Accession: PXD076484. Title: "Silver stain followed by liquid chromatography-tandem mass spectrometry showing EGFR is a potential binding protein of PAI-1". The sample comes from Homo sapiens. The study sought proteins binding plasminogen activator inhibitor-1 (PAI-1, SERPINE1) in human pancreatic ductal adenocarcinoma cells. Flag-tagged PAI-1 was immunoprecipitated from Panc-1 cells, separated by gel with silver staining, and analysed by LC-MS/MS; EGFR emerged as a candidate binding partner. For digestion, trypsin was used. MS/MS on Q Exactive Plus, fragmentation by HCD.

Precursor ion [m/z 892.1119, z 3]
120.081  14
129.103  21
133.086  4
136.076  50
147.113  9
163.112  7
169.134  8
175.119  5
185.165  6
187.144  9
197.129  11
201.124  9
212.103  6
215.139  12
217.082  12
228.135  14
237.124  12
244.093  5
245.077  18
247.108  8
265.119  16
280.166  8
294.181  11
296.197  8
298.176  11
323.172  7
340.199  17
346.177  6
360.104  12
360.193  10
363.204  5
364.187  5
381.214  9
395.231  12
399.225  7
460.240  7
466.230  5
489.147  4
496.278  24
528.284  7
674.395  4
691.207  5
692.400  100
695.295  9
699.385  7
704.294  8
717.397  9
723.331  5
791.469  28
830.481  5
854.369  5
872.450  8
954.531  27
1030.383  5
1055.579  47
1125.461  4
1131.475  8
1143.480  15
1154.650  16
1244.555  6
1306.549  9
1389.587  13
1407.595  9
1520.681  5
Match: N[+0.9840]EDEDSPNKLYTLVTYVPVTTFK
Probability: 0.98
Other possibilities: nothing close
Modifications: deamidation on N1; Formula: C121H184N26O42; Monoisotopic mass: 2673.3061 Da; Mass error: +2.9 ppm; Backbone bonds with an ion: 17 of 22; Protein: Large ribosomal subunit protein eL31 (RPL31, P62899); Protein positions: 93-115; Precursor neutral mass: 2673.314 Da
Peak identities: 120.081: immonium F, 129.103: y1-H2O, 136.076: immonium Y, 147.113: y1, 169.134: int. VP-CO, 187.144: int. TL-CO, 197.129: int. VP, 201.124: int. VT, 212.103: int. PN, 215.139: int. TL, 217.082: a2, 237.124: int. YT-CO, 245.077: b2, 247.108: int. YT-H2O, 265.119: int. YT, 294.181: y2, 296.197: int. VPV, 298.176: y5(2+), 340.199: int. PNK, 346.177: int. VTY-H2O, 360.104: b3, 360.193: int. YVP, 364.187: int. VTY, 395.231: y3, 399.225: int. PVTT, 489.147: b4, 496.278: y4, 674.395: y6-H2O, 691.207: b6, 692.400: y6, 695.295: b12-H2O(2+), 704.294: b12(2+), 717.397: int. PNKLYT, 791.469: y7, 954.531: y8, 1055.579: y9, 1143.480: b10, 1154.650: y10, 1306.549: b11, 1389.587: b12-H2O, 1407.595: b12, 1520.681: b13